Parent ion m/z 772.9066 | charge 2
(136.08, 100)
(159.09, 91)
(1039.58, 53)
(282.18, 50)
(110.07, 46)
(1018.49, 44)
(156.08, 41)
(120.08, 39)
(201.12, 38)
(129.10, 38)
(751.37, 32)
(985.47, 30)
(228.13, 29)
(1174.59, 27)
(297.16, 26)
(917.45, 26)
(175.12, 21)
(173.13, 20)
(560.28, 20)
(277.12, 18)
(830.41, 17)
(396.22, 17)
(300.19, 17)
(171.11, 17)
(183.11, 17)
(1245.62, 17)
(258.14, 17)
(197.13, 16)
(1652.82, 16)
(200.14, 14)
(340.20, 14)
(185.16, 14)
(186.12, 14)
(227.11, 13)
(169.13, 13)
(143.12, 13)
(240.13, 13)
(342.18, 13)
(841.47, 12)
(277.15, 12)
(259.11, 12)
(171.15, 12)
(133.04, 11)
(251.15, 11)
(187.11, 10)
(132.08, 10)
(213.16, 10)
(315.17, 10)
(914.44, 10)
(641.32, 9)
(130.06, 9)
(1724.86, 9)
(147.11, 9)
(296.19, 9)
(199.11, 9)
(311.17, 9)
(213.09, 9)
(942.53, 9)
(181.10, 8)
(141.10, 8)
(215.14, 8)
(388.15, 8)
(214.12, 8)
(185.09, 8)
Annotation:
156.08 y_1 +H
227.11 y_2 +A
340.20 y_3 +L
560.28 y_5 +GY
830.41 y_8 +GNV
917.45 y_9 +S
1018.49 y_10 +T
1174.59 y_12 +GV
1245.62 y_13 +A
201.12 b_2 +IS
300.19 b_3 +V
183.11 b_2-H2O
282.18 b_3-H2O
173.13 a_2
228.13 VAG internal
240.13 SVA-H2O internal
258.14 SVA internal
315.17 SVAG internal
110.07 immonium H
136.08 immonium Y
Rank 1: ISVAGVTSGNVGYLAH (confidence 99%)
Theoretical neutral mass: 1543.7995 Da | Error: -0.5 ppm | Explained intensity: 44% | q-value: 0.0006 | Protein match: Aspartate aminotransferase, mitochondrial (Got2, P05202) | Protein positions: 408-423 | Taxon: Mus musculus | Measured neutral mass: 1543.799 Da | Order not shown by the fragments: I1-S2, G5-V6, G9-V11, G12-Y13

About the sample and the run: The sample under study is from Mus musculus. Protease: trypsin. Data were collected on timsTOF. Fragments with a clear isotope pattern were recalculated as singly charged ions.